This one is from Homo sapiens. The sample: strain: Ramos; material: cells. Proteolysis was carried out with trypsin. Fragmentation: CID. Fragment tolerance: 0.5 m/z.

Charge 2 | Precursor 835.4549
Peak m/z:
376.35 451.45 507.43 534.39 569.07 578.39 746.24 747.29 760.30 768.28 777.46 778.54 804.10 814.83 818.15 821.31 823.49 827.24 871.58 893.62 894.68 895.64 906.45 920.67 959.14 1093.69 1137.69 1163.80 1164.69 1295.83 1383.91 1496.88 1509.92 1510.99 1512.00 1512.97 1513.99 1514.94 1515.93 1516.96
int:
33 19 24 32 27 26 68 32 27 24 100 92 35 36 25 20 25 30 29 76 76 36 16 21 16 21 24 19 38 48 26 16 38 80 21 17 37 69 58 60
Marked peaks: 376.35 = b1, 507.43 = b2, 534.39 = y4, 578.39 = b3, 777.46 = y6, 893.62 = b6, 1163.80 = y10
ID: (+304.21)-AMASLDNEFVLR
Match confidence: 0.99
Molecular formula: C67[13C]7H121N17[15N]2O22S | Calculated mass: 1668.8830 Da | Precursor error: +7.3 ppm